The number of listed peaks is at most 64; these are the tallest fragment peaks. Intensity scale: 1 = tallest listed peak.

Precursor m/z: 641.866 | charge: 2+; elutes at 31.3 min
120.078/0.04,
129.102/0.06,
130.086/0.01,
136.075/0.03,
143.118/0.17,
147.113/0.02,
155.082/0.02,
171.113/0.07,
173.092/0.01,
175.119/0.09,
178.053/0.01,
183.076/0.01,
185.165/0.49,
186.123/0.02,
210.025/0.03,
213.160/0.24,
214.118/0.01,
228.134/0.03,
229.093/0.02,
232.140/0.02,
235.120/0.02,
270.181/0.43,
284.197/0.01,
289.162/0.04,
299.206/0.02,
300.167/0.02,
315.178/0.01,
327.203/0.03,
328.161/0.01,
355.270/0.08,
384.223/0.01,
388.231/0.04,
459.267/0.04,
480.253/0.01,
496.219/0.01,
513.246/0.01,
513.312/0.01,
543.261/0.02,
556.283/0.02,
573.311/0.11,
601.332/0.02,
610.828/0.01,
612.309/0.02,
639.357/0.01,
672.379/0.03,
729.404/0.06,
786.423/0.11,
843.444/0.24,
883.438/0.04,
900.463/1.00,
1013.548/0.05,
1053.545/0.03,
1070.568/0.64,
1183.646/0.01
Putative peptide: VLGLQGYYTLR, probability 0.95
Chemical formula: C60H95N15O16; Theoretical neutral mass: 1281.7081 Da; Observed mass: 1281.717 Da; Specificity: one end was not made by the enzyme; Order not fixed by the main ion series: Q5-L10
Fragment annotation: 900.46 y7, 1070.57 y9, 185.17 a2, 270.18 b3, 213.16 b2, 143.12 LG-CO internal, 175.12 y1, 171.11 LG internal, 1013.55 y8, 883.44 y7-NH3, 1053.55 y9-NH3, 136.08 imm. Y, 284.20 LGL internal, 1183.65 y10

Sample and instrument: The sample was taken from Candidatus Methylomirabilis lanthanidiphila. Recorded for this sample: material: enriched S-layer patches from bioreactor enrichment culture; medium: nitrite mineral medium with methane; extract: S-layer enrichment (SDS boiling, ultracentrifugation). Enzyme used for proteolysis: trypsin. Data were collected on Q Exactive.